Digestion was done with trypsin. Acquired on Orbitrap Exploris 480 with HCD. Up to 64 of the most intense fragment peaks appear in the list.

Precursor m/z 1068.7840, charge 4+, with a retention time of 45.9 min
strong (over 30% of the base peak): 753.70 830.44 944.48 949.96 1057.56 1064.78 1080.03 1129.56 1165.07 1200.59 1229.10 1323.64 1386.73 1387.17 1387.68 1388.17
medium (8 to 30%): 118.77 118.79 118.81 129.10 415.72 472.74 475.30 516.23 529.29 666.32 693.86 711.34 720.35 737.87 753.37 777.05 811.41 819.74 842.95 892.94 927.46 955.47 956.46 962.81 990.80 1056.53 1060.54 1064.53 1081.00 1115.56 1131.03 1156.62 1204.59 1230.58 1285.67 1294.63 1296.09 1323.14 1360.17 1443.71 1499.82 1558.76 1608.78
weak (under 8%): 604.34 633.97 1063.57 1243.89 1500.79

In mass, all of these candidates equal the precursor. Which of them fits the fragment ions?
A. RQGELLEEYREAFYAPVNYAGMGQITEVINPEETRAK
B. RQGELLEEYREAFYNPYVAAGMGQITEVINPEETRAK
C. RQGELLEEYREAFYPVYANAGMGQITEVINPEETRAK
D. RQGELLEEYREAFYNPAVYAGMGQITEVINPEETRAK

Best fit: B

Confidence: 99%
Peaks accounted for: 129.10: y1-H2O | 415.72: y7 2+ | 472.74: y8 2+ | 475.30: y4 | 529.29: y9 2+ | 604.34: y5 | 693.86: y12 2+ | 720.35: b17 3+ | 737.87: b12 2+ | 753.37: b18 3+ | 753.70: b18 3+ isotope | 777.05: b19 3+ | 811.41: b13 2+ | 819.74: b21 3+ | 830.44: y7 | 842.95: y15 2+ | 892.94: b14 2+ | 927.46: y8-NH3 | 944.48: y8 | 949.96: b15 2+ | 955.47: b8 | 962.81: b25 3+ | 1057.56: y9 | 1064.53: prec-NH3 4+ | 1064.78: prec-NH3 4+ isotope | 1080.03: b17 2+ | 1129.56: b18 2+ | 1156.62: y10 | 1165.07: b19 2+ | 1200.59: b20 2+ | 1229.10: b21 2+ | 1285.67: y11 | 1294.63: b22 2+ | 1323.14: b23 2+ | 1323.64: b23 2+ isotope | 1386.73: y12 | 1387.17: b24 2+ | 1443.71: b25 2+ | 1499.82: y13 | 1558.76: b27 2+